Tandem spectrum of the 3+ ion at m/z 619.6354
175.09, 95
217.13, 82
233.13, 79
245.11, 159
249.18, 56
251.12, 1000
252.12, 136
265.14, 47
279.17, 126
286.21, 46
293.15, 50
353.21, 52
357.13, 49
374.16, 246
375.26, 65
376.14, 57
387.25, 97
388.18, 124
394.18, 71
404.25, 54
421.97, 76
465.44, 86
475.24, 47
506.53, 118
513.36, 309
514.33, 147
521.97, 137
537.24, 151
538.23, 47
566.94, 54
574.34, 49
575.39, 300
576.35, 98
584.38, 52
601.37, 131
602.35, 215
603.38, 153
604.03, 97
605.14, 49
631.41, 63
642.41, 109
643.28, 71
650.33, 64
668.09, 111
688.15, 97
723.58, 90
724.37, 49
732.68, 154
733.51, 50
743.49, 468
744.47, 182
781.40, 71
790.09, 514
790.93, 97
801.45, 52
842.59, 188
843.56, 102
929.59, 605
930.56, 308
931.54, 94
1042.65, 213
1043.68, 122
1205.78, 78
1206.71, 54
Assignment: DYDEEYLSVTEPIRK [near certain]
Modifications: none
Chemical formula: C82H125N19O30
Monoisotopic mass: 1855.8840 Da
Error: +0.2 ppm
Explained intensity: 57%
Bond coverage: 10 of 14
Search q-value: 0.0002
Ions assigned: 251.12 a2 | 279.17 b2 | 286.21 y2-NH3 | 394.18 b3 | 421.97 y7^2+ | 465.44 y8^2+ | 513.36 y4 | 521.97 y9^2+ | 642.41 y5 | 668.09 y11^2+ | 723.58 y12-H2O^2+ | 732.68 y12^2+ | 743.49 y6 | 744.47 y6 isotope | 790.09 y13^2+ | 842.59 y7 | 843.56 y7 isotope | 929.59 y8 | 930.56 y8 isotope | 1042.65 y9 | 1043.68 y9 isotope | 1205.78 y10 | 1206.71 y10 isotope

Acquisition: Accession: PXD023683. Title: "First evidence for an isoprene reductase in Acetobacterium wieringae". Peptides were generated by digestion with trypsin. MS instrument: Orbitrap Fusion Lumos | fragmentation: HCD. MS2 resolution: low (0.5 m/z tolerance).